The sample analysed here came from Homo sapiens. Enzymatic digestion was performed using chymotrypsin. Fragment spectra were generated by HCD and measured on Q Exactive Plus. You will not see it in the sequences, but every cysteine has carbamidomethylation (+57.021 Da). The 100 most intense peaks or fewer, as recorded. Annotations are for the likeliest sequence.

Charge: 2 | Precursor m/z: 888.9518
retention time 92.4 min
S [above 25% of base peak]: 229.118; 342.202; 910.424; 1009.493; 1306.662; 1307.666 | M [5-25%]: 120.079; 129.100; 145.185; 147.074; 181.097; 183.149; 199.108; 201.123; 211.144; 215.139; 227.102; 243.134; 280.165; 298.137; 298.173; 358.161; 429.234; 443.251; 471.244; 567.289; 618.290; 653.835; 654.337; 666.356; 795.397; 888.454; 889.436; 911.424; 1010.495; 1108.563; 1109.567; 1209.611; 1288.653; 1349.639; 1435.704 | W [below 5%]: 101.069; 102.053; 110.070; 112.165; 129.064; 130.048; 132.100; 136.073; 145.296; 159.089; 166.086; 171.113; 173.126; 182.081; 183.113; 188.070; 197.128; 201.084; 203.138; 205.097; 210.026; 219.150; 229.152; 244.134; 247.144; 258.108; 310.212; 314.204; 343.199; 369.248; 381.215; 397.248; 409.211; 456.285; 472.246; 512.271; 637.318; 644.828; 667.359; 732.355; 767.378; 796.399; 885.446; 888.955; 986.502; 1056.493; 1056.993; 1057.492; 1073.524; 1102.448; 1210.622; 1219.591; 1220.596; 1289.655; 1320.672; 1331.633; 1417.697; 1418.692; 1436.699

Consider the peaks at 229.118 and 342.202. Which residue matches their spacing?
Delta = 113.084; match: leucine or isoleucine (L/I) (residue mass 113.084).

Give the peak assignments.
182.08 y1 +Y, 567.29 y5, 666.36 y6 +V, 795.40 y7 +E, 910.42 y8 +D, 1009.49 y9 +V, 1108.56 y10 +V, 1209.61 y11 +T, 1306.66 y12 +P, 653.84 y12++, 1435.70 y13 +E, 229.12 b2 +ID, 342.20 b3 +L, 471.24 b4 +E, 1288.65 y12-H2O, 644.83 y12-H2O++, 1417.70 y13-H2O, 201.12 a2, 314.20 a3, 443.25 a4, 888.96 precursor++, 171.11 internal PT-CO, 181.10 internal PT-H2O, 199.11 internal PT, 215.14 internal LE-CO, 227.10 internal EP, 243.13 internal LE, 280.17 internal PTV-H2O, 298.17 internal PTV, 358.16 internal DLE, 512.27 internal PTVVD, 102.05 imm(E), 136.07 imm(Y), 244.13 internal LE iso1, 472.25 b4 iso1, 654.34 y12++ iso1, 667.36 y6 iso1, 796.40 y7 iso1, 911.42 y8 iso1, 1010.50 y9 iso1, 1109.57 y10 iso1, 1210.62 y11 iso1, 1289.66 y12-H2O iso1, 1307.67 y12 iso1, 1418.69 y13-H2O iso1, 1436.70 y13 iso1

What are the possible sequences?
IDLEPTVVDEVRAGTY, very strong, 99%
Likely co-fragmented peptide: TKICDPGLTSFEPEAL/2 at m/z 889.43, with 203.14 y2, 429.23 y4, 618.29 b5, 885.45 b8, 986.50 b9, 1073.52 b10, 1220.60 b11, 1349.64 b12